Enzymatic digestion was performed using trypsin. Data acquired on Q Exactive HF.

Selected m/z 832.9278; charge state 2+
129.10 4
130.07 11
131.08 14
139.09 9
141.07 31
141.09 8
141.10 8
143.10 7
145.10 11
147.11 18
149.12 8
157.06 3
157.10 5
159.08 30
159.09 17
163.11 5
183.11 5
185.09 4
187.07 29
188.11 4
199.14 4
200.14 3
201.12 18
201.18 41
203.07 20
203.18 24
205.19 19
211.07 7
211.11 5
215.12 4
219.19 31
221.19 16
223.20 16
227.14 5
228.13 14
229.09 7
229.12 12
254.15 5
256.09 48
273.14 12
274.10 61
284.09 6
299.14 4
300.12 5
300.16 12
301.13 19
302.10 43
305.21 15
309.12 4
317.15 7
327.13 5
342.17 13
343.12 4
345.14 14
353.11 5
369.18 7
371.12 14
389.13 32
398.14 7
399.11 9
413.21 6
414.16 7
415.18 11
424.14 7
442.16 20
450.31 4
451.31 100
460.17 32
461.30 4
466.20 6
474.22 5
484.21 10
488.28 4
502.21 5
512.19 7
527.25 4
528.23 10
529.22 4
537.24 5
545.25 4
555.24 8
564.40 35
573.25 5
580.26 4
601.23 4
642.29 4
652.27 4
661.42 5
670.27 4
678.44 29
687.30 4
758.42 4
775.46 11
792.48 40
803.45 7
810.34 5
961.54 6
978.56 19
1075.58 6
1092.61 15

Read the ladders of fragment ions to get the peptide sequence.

The precursor is at m/z 832.9278, its charge is 2+, and its neutral mass is 1663.841 Da.

y-ion series, C-terminus onward, starting at 19.018 (water plus a proton):
y1 451.31: +432.29 = K(+304.21)
y2 564.40: +113.09 = L/I
y3 678.44: +114.04 = N
y4 792.48: +114.04 = N
y5 978.56: +186.08 = W
y6 1092.61: +114.05 = N
Last y ion to whole peptide (MH+): 572.24 = a stretch that the mass alone does not identify

b ions read from the N-terminal end; the starting point is a proton (1.007):
b2 159.08: +158.07 = a gap that may be A + S, or G + T (this step gives no order)
b3 274.10: +115.02 = D
b4 345.14: +71.04 = A
b5 460.17: +115.03 = D
b6 573.25: +113.08 = L/I
b7 687.30: +114.05 = N

Sequence with mass gaps: <158.07>DADLNWNNLK[iTRAQ8plex]. Mass does not tell L from I, so L stands for either.

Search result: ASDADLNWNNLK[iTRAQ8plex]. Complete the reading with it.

Gap 158.07 -> AS (158.069)
Whole peptide: calculated 1663.847 Da, measured 1663.841.

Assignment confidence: very strong
Fragment assignments:
mz,ion
451.31,y_1
564.40,y_2
678.44,y_3
792.48,y_4
978.56,y_5
1092.61,y_6
159.08,b_2
274.10,b_3
345.14,b_4
460.17,b_5
573.25,b_6
687.30,b_7
661.42,y_3-NH3
775.46,y_4-NH3
961.54,y_5-NH3
1075.58,y_6-NH3
141.07,b_2-H2O
256.09,b_3-H2O
327.13,b_4-H2O
442.16,b_5-H2O
555.24,b_6-H2O
670.27,b_7-NH3
131.08,a_2
317.15,a_4
545.25,a_6
187.07,internal DA
200.14,internal LN-CO
201.12,internal DL-CO
203.07,internal SD
228.13,internal LN
229.09,internal NN
229.12,internal DL
300.16,internal ADL
301.13,internal NW
302.10,internal DAD
389.13,internal SDAD
415.18,internal DADL
159.09,imm(W)